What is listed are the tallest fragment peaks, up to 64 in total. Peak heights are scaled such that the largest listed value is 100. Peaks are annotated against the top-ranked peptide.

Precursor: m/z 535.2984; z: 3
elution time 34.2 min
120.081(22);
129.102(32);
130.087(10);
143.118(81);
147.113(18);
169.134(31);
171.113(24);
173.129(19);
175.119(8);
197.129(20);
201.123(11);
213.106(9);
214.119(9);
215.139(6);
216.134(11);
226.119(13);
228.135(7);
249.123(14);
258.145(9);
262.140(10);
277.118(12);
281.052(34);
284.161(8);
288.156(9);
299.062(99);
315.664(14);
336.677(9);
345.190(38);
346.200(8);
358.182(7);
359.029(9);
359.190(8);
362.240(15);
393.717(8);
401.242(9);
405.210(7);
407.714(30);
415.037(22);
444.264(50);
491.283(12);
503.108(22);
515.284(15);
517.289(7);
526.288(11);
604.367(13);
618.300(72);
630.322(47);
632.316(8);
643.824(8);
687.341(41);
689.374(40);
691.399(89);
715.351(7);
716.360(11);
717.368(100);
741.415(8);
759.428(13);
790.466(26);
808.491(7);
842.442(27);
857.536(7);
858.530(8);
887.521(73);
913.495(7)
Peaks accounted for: 147.113 is y1 +K, 362.240 is y3 +SK, 491.283 is y4 +E, 604.367 is y5 +L, 691.399 is y6 +S, 346.200 is y6^2, 790.466 is y7 +V, 887.521 is y8 +P, 444.264 is y8^2, 618.300 is b5, 717.368 is b6 +V, 359.190 is b6^2, 407.714 is b7^2 +P, 913.495 is b8 +V, 129.102 is y1-H2O, 130.087 is y1-NH3, 689.374 is a6, 284.161 is internal PVS, 517.289 is internal RFNV, 526.288 is internal PVSLE, 120.081 is imm. F
Peptide call: AERFNVPVSLESKK, almost certain
Mods: none; Chemical formula: C71H118N20O22; Mass error: +0.3 ppm; Share of listed intensity explained: 45%; Cleavages seen: 8 of 13

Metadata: The sample derives from Homo sapiens. Proteins were cut into peptides with trypsin. Frag. method: HCD.